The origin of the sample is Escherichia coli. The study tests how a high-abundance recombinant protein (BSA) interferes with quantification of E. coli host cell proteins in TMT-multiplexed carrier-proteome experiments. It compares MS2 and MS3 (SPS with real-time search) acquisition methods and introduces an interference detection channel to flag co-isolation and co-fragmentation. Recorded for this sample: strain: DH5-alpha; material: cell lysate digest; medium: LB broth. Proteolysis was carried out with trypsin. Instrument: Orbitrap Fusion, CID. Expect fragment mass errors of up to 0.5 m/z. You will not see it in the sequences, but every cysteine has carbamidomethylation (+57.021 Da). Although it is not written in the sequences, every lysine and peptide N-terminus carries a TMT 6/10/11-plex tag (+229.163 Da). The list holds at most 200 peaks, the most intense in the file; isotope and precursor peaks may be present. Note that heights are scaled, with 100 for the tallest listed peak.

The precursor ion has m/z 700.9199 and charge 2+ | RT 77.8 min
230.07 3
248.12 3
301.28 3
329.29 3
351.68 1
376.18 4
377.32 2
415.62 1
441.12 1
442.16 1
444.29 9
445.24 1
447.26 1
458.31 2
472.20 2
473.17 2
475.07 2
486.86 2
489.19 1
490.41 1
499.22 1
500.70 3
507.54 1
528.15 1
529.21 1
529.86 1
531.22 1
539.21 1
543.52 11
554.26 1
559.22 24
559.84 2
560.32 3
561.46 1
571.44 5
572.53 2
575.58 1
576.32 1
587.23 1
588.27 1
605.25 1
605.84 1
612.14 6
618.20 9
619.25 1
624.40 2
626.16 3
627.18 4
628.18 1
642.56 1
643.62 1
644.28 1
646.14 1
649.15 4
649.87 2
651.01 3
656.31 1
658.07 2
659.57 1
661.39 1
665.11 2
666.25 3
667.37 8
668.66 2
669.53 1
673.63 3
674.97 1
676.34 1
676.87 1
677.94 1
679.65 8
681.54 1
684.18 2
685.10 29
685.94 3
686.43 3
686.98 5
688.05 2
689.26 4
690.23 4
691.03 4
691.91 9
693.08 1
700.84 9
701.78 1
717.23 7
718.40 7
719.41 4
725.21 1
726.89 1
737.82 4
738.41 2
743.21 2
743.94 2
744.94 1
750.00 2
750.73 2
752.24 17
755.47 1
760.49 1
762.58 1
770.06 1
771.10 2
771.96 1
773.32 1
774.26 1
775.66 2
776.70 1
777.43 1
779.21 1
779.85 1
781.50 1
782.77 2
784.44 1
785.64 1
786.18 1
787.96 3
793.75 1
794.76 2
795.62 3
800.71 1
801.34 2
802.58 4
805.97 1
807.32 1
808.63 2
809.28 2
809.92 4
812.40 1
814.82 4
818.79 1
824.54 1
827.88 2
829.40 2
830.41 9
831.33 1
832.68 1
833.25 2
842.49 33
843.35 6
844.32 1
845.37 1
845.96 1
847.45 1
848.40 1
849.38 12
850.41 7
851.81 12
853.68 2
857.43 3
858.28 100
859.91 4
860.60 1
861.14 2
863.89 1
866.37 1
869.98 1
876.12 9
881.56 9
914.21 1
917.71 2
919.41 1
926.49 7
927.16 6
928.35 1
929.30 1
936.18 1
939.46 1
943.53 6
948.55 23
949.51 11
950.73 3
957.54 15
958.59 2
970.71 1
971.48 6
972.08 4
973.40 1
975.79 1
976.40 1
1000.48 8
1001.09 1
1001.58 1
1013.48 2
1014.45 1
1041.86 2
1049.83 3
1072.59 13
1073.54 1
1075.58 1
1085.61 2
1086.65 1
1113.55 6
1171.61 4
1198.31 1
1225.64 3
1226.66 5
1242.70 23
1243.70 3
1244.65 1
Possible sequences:
- VDDSAIIGIIR [99%]
PTMs: only the fixed ones
Formula: C59[13C]4H110N15[15N]O19
Calculated monoisotopic mass: 1399.8238 Da
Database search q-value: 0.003
Source protein: Lon protease (lon, P0A9M0)
Protein positions: 523-533
Organism: Escherichia coli
Neutral mass: 1399.825 Da
Specificity: one end was not made by the enzyme
Order taken from the database: S4-I6
Peak identities: a1 at 301.28, b1 at 329.29, b2 at 444.29, b2 isotope at 445.24, y4 at 458.31, b3 at 559.22, y5 at 571.44, y5 isotope at 572.53, a4 at 618.20, precursor-H2O²⁺ at 691.91, b6 at 830.41, b6 isotope at 831.33, y8 at 842.49, y8 isotope at 843.35, b7 at 943.53, y9 at 957.54, y9 isotope at 958.59, b8 at 1000.48, y10 at 1072.59, y10 isotope at 1073.54, a9 at 1085.61, b9 at 1113.55, b10 at 1226.66